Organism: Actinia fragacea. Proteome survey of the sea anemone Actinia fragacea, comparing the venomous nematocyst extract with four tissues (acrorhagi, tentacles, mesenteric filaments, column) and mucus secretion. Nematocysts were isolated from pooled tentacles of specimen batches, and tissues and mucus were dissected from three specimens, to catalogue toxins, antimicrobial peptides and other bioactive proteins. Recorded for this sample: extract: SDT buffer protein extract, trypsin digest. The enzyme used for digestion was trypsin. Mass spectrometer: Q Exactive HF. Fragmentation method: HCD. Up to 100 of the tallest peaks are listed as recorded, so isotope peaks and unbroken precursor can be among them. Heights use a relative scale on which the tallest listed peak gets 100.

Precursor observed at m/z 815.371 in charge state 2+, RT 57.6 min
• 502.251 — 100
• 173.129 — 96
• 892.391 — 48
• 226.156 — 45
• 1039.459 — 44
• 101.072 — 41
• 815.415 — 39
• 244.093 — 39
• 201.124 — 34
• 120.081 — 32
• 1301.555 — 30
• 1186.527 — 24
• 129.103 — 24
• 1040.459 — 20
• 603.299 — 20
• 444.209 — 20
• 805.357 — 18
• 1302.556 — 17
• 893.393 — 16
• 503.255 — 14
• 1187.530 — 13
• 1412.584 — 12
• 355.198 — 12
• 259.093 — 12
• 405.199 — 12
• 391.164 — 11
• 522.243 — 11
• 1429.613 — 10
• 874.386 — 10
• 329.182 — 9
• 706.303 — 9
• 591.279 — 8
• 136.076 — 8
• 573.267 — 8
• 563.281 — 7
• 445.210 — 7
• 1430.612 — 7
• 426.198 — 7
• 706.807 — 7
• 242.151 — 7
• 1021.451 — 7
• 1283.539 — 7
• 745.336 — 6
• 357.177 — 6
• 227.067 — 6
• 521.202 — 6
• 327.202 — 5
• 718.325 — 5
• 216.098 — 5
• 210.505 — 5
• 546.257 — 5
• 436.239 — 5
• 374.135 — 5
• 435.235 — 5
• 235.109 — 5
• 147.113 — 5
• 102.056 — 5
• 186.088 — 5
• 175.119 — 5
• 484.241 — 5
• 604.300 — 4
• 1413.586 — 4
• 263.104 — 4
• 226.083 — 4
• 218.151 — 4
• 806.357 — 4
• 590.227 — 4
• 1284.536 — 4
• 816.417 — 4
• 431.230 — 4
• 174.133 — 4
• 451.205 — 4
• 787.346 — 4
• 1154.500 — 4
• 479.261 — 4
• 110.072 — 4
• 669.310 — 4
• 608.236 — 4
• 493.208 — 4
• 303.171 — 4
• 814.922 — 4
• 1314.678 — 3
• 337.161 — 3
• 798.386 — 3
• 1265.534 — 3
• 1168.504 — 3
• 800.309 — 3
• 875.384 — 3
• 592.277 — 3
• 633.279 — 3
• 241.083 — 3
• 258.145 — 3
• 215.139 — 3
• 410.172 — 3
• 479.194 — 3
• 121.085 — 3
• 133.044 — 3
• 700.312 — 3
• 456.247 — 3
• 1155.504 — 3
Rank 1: SLQDFFSSDTPKEE, 0.99
Chemical formula: C71H104N16O28
Calculated monoisotopic mass: 1628.7206 Da
Backbone bonds with an ion: 10 of 13
Protein match: Major antigen-like (LOC116302485, A0A6P8ILG1)
Order taken from the database: S1-L2, K12-E14
Ions assigned:
mz,ion
101.072,Imm-Q
102.056,Imm-E
120.081,Imm-F
121.085,Imm-F isotope
173.129,a2
174.133,a2 isotope
201.124,b2
216.098,int(QD-CO)
226.156,int(PK)
235.109,int(FS)
242.151,int(LQ)
244.093,int(QD)
258.145,int(KE)
259.093,y2-H2O
263.104,int(DF)
327.202,int(TPK)
329.182,b3
355.198,int(PKE)
357.177,int(LQD)
391.164,int(QDF)
405.199,y3
410.172,int(DFF)
426.198,b4-H2O
444.209,b4
445.210,b4 isotope
456.247,int(TPKE)
484.241,y4-H2O
502.251,y4
503.255,y4 isotope
563.281,a5
573.267,b5-H2O
591.279,b5
592.277,b5 isotope
603.299,y5
604.300,y5 isotope
700.312,y6-H2O
706.303,y12-H2O 2+
706.807,y12-H2O 2+ isotope
718.325,y6
787.346,y7-H2O
805.357,y7
806.357,y7 isotope
874.386,y8-H2O
875.384,y8-H2O isotope
892.391,y8
893.393,y8 isotope
1021.451,y9-H2O
1039.459,y9
1040.459,y9 isotope
1186.527,y10
1187.530,y10 isotope
1283.539,y11-H2O
1284.536,y11-H2O isotope
1301.555,y11
1302.556,y11 isotope
1412.584,y12-NH3
1413.586,y12-NH3 isotope
1429.613,y12
1430.612,y12 isotope